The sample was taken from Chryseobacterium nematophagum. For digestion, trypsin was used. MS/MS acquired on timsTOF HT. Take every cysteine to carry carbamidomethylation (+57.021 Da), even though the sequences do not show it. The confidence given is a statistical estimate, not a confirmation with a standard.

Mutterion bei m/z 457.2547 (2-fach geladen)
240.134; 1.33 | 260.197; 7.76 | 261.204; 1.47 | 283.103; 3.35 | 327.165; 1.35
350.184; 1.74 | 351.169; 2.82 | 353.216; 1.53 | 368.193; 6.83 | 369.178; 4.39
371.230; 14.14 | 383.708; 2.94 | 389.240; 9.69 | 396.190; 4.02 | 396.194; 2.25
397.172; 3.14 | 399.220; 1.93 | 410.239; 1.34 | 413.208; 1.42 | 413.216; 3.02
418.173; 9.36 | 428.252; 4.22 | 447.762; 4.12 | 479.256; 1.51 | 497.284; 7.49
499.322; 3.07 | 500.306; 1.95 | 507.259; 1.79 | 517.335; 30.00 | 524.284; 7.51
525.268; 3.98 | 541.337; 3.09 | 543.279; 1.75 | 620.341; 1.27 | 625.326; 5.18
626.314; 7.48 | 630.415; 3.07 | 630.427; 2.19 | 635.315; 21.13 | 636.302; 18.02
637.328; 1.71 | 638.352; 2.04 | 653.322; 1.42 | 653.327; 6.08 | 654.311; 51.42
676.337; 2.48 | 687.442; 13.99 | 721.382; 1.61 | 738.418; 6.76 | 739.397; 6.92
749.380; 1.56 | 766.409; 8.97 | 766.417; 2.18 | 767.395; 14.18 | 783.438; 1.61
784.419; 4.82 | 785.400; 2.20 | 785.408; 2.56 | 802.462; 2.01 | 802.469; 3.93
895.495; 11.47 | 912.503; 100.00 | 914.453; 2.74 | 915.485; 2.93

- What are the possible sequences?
  (pyro)-QDGLKELK [confident, 99%]

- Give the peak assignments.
  b6	654.311
y4	517.335
b6-H2O	636.302
b7	767.395
y3-H2O	371.230
y6	687.442
y3	389.240
y2	260.197
a6	626.314
a7	739.397
a4	369.178
internal GLKE	428.252
b5	525.268
y7	802.469
b4	397.172
y4-H2O	499.322
y5	630.415
y4-NH3	500.306
b5-H2O	507.259
b7-H2O	749.380

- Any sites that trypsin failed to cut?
  1 missed, following K5.

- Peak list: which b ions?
  b4, b5, b6 and b7.

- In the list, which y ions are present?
  y2, y3, y4, y5, y6 and y7.

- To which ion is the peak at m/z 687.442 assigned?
  You are looking at y6 at m/z 687.442, which corresponds to the last 6 residues (GLKELK), charge 1+.